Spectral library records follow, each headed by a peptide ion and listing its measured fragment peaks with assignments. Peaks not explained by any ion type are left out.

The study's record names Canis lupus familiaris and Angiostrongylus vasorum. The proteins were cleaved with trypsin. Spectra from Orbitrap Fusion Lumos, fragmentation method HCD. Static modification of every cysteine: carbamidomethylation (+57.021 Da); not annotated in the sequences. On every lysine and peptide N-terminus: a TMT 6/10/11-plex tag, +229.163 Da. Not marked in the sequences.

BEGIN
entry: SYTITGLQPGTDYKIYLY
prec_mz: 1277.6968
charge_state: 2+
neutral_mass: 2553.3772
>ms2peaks
1) 1462.782,21 (y10+ 13C)
2) 1461.780,18 (y10+)
3) 1093.608,32 (b8+)
4) 1091.631,17 (y6+)
5) 1065.612,5 (a8+)
6) 993.044,23 (b14++ 13C)
7) 992.542,17 (b14++)
8) 965.549,34 (b7+)
9) 937.553,13 (a7+)
10) 928.567,9 (y5+)
11) 891.476,34 (int(PGTDYK))
12) 852.464,47 (b6+)
13) 834.455,12 (b6-H2O+)
14) 797.474,7 (int(YKIY))
15) 795.443,30 (b5+)
16) 777.431,4 (b5-H2O+)
17) 767.447,5 (a5+)
18) 694.396,33 (b4+)
19) 676.386,10 (b4-H2O+)
20) 666.401,19 (a4+)
21) 634.411,9 (int(YKI))
22) 581.312,76 (b3+)
23) 563.302,14 (b3-H2O+)
24) 553.317,17 (a3+)
25) 521.328,9 (int(YK))
26) 480.265,40 (b2+)
27) 462.254,4 (b2-H2O+)
28) 452.270,20 (a2+)
29) 371.156,6 (int(PGTD))
30) 317.201,36 (b1+)
31) 289.206,10 (a1+)
32) 272.159,4 (int(ITG))
33) 230.169,100 (whole tag)
END
Certainty: confident, 99%